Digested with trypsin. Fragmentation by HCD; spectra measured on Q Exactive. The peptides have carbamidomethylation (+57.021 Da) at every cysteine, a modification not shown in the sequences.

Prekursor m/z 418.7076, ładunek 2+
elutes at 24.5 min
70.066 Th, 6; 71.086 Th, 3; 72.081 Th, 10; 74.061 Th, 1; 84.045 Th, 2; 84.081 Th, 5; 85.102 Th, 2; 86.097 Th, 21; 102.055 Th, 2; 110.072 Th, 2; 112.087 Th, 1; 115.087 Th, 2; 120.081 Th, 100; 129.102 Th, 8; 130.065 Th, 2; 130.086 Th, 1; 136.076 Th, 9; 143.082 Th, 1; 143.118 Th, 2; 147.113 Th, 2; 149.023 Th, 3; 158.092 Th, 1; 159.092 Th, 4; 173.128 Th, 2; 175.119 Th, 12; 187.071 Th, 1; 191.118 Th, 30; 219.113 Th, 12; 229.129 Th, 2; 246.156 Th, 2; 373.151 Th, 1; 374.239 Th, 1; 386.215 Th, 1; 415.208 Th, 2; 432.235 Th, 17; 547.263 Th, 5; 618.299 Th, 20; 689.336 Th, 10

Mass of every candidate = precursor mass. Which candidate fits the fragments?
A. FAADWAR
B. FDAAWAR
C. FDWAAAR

Choice A, FAADWAR.

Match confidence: 99%
Peak annotations: immonium R-NH3 112.087; int. AA-CO 115.087; immonium F 120.081; int. AA 143.082; y1-NH3 158.092; immonium W 159.092; y1 175.119; int. AD 187.071; a2 191.118; b2 219.113; y2-NH3 229.129; y2 246.156; int. ADW 373.151; y3-NH3 415.208; y3 432.235; y4 547.263; y5 618.299; y6 689.336